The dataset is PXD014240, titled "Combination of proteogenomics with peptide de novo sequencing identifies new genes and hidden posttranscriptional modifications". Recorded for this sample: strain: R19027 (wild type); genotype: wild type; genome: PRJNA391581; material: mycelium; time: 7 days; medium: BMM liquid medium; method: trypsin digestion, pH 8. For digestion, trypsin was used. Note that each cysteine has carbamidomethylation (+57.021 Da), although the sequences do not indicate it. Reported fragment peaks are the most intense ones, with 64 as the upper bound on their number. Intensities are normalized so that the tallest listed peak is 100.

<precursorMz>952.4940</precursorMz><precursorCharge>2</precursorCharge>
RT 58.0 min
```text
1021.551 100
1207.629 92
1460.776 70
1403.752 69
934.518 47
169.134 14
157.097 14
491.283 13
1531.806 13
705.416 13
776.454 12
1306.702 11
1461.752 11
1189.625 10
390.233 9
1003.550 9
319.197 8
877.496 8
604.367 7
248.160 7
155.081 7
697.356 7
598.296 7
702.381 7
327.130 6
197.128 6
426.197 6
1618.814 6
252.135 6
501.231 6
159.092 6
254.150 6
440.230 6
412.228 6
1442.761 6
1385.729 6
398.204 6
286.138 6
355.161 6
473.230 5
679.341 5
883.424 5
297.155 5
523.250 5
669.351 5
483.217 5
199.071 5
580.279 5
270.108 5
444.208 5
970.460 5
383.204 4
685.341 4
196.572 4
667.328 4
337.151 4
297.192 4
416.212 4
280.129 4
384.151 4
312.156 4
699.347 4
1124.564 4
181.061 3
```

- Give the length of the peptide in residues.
  Number of residues: 20.

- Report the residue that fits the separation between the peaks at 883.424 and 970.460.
  Peak-to-peak difference 87.036; matches serine (S), residue mass 87.032.

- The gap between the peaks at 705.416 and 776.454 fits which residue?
  Difference 71.038, in line with alanine (A) (residue mass 71.037).

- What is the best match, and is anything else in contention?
  GVESAGPVWSGTATLTAATK - 0.99

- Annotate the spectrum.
  155.081	GP internal
157.097	b2+
159.092	immonium W
169.134	PV-CO internal
197.128	PV internal
248.160	y2+
254.150	GPV internal
286.138	b3+
319.197	y3+
355.161	b4-H2O+
383.204	PVW internal
390.233	y4+
416.212	a5+
426.197	b5-H2O+
440.230	GPVW internal
444.208	b5+
483.217	b6-H2O+
491.283	y5+
501.231	b6+
580.279	b7-H2O+
604.367	y6+
669.351	a8+
679.341	b8-H2O+
697.356	b8+
702.381	y14++
705.416	y7+
776.454	y8+
877.496	y9+
883.424	b9+
934.518	y10+
970.460	b10+
1003.550	y11-H2O+
1021.551	y11+
1189.625	y12-H2O+
1207.629	y12+
1306.702	y13+
1385.729	y14-H2O+
1403.752	y14+
1442.761	y15-H2O+
1460.776	y15+
1531.806	y16+
1618.814	y17+

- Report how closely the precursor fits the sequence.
  The calculated m/z comes out at 952.4916, for an error of +2.5 ppm.

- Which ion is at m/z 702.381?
  Ion: y14++. m/z: 702.381. Corresponds to the last 14 residues (PVWSGTATLTAATK), charge 2+.

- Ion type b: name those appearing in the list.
  b2, b3, b5, b6, b8, b9 and b10.